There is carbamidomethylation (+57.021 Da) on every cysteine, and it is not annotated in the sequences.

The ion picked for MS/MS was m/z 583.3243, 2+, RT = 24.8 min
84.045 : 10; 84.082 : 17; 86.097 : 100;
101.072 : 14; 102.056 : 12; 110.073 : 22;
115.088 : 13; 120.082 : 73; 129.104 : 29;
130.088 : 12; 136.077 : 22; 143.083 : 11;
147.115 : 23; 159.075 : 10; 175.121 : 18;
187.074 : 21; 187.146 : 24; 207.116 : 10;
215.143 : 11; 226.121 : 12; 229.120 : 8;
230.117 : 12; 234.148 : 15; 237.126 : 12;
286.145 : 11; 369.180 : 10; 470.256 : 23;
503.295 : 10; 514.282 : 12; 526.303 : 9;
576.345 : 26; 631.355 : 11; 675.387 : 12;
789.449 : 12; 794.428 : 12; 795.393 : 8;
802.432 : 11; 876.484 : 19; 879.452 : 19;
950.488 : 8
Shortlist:
- AAFSNVGTAISK (99%)
Mods: none
Calculated mass: 1164.6139 Da
Share of listed intensity explained: 50%
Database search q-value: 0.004
Protein: Tumor protein D53 (TPD52L1, Q16890)
Location: 112-123
Taxon: Homo sapiens
Cleavage: one end was not made by the enzyme
Residues whose order the peaks leave open: N5-V6, G7-I10
Fragment annotation: 86.097 [Imm-L/I], 120.082 [Imm-F], 129.104 [y1-H2O], 576.345 [y6], 147.115 [y1], 876.484 [y9], 84.082 [Imm-K-NH3], 234.148 [y2], 115.088 [a2], 789.449 [y8], 130.088 [y1-NH3], 230.117 [int GTA], 143.083 [b2]

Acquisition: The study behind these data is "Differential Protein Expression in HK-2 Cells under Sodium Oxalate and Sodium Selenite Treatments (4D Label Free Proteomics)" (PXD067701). In terms of species, the sample is from Homo sapiens. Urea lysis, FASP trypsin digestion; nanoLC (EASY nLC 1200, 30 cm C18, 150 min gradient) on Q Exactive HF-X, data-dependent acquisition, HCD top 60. The proteins had been digested by trypsin. The method of fragmentation was HCD.